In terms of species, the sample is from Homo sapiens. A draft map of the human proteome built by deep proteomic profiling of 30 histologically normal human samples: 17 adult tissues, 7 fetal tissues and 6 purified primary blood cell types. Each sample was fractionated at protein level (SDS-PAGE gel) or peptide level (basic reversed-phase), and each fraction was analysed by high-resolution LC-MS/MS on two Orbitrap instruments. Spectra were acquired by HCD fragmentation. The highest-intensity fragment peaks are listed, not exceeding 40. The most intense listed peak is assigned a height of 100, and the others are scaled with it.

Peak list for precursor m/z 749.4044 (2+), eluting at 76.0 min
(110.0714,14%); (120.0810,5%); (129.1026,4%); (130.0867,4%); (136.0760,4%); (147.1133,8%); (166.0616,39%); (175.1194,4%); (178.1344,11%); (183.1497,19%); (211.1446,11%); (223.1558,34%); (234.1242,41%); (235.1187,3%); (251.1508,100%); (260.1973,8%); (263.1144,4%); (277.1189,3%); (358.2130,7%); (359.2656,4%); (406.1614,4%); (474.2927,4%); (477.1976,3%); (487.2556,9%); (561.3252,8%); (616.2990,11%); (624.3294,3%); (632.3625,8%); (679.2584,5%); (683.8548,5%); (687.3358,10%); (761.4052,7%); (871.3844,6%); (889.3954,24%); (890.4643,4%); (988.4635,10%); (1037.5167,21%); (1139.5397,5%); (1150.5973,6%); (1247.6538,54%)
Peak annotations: imm. H (110.07), imm. F (120.08), y1-H2O (129.10), y1-NH3 (130.09), y1 (147.11), internal-PI-CO (183.15), internal-PI (211.14), a2 (223.16), internal-HP (235.12), b2 (251.15), y2 (260.20), internal-FE (277.12), internal-PIF (358.21), y3 (359.27), internal-FEE (406.16), y4 (474.29), internal-FEEA (477.20), internal-PIFE (487.26), y5 (561.33), internal-PIFEE (616.30), y11^2 (624.33), y6 (632.36), y12-H2O^2 (683.85), internal-PIFEEA (687.34), y7 (761.41), y9 (1037.52), b10 (1139.54), y10 (1150.60), y11 (1247.65)
Putative IDs: {"LHPIFEEASDVIK": "confident"}
Chemical formula: C69H108N16O21; Precursor mass error: +4.5 ppm; Backbone bonds with an ion: 10 of 12; Protein: Endoplasmic reticulum resident protein 44 (ERP44, Q9BS26); Residues: 64-76; Species: Homo sapiens